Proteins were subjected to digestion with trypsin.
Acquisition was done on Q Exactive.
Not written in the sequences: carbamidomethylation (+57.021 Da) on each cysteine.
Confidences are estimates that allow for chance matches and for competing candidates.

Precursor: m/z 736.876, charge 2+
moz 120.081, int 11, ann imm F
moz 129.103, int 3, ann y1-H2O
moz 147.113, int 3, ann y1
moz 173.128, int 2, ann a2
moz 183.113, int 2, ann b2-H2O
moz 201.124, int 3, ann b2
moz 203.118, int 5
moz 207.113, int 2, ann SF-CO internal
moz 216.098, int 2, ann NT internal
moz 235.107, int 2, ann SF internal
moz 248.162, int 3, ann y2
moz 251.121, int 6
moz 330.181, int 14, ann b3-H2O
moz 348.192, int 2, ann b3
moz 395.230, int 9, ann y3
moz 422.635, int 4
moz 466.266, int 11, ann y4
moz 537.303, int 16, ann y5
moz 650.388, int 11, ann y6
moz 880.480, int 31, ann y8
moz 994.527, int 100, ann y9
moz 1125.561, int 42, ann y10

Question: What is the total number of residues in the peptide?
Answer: 13 amino acid residues.

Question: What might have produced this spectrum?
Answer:
1. LSFMNTELAAFTK 0.99

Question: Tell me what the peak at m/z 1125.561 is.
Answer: Assignment for m/z 1125.561: y10, i.e. the last 10 residues (MNTELAAFTK), charge 1+.

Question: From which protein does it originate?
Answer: Protein S100-A11 (S100A11, P31949), residues 40 to 52.